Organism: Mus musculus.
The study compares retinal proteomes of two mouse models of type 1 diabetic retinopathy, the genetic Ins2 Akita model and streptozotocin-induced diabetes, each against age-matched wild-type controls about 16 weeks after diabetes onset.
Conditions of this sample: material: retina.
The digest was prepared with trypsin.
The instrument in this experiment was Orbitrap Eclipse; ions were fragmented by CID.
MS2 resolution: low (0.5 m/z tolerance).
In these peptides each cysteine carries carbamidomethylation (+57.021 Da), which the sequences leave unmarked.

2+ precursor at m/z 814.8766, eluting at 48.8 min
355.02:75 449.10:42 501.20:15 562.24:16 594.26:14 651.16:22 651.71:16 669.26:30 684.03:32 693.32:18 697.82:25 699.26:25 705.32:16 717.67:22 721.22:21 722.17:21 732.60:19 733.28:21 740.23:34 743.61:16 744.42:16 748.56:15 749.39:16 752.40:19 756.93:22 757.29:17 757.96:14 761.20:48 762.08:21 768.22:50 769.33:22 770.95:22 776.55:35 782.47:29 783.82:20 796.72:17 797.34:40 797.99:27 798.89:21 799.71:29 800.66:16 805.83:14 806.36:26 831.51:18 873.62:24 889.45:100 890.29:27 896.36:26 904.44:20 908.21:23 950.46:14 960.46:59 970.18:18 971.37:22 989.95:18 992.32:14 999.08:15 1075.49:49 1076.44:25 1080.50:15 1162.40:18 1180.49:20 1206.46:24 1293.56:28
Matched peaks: 449.10 [y4] | 562.24 [y5] | 693.32 [y6] | 889.45 [y8] | 960.46 [y9] | 1075.49 [y10] | 1206.46 [y11] | 697.82 [y13++] | 669.26 [b6] | 740.23 [b7] | 1180.49 [b11] | 651.16 [b6-H2O] | 1162.40 [b11-H2O] | 1293.56 [y12 or b12-H2O] | 805.83 [precursor-H2O++] | 890.29 [y8 isotope] | 1076.44 [y10 isotope]
Proposed sequence: SFTSMDAPVMIMNGK
Posterior probability: 0.99
Calculated mass: 1627.7408 Da
Source protein: Gamma-adducin (Add3, Q9QYB5)
Protein positions: 618-632
Taxon: Mus musculus
Observed mass: 1627.739 Da
Residues the ladder does not order: S1-F2, T3-S4, P8-V9, M12-K15